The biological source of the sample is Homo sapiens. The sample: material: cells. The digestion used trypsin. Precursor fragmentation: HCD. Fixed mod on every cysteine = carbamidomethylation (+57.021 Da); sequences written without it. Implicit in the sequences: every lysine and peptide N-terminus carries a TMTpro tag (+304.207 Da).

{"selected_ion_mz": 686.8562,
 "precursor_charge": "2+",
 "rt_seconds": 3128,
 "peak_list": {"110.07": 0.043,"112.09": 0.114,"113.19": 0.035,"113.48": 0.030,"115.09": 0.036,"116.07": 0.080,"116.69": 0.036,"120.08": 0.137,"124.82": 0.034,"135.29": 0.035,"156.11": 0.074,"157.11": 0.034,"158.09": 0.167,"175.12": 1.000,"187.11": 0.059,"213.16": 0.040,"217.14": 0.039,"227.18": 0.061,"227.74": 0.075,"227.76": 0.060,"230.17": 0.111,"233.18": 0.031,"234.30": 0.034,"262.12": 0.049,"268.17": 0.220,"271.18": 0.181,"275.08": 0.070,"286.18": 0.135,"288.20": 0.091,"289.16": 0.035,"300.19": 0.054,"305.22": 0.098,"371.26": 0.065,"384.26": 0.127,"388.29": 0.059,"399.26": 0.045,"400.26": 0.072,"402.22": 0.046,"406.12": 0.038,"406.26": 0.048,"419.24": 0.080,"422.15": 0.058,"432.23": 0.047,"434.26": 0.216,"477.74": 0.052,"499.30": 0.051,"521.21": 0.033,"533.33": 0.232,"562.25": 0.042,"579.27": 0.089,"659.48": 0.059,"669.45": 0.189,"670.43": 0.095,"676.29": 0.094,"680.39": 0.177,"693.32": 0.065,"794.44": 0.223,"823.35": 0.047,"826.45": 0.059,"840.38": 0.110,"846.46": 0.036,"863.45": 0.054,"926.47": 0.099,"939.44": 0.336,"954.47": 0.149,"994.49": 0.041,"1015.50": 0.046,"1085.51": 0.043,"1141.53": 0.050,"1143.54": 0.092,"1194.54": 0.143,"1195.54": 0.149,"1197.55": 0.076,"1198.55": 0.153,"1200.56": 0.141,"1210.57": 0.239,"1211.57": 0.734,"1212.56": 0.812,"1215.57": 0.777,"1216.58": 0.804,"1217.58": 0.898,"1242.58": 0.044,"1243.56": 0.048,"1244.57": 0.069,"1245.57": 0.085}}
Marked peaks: 175.12 y1 +R, 288.20 y2 +L, 419.24 y3 +M, 579.27 y4 +C, 693.32 y5 +N, 840.38 y6 +F, 939.44 y7 +V, 434.26 b1 +E, 533.33 b2 +V, 680.39 b3 +F, 794.44 b4 +N, 954.47 b5 +C, 1085.51 b6 +M, 157.11 y1-18, 158.09 y1-17, 271.18 y2-17, 402.22 y3-17, 562.25 y4-17, 676.29 y5-17, 823.35 y6-17, 406.26 a1, 926.47 a5, 406.12 internal NCM, 422.15 internal FNC, 521.21 internal VFNC, 112.09 imm(R-17), 120.08 imm(F), 305.22 cleaved tag
Proposed sequence: EVFNCMLR, 99%
Modified residues: only the fixed ones | Elemental formula: C53[13C]7H98N14[15N]2O16S2 | Share of listed intensity explained: 34% | Backbone bonds with an ion: 7 of 7 | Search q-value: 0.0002 | From protein: CCR4-NOT transcription complex subunit 1 (CNOT1, A5YKK6) | Location: 886-893 | Species: Homo sapiens | Precursor neutral mass: 1371.698 Da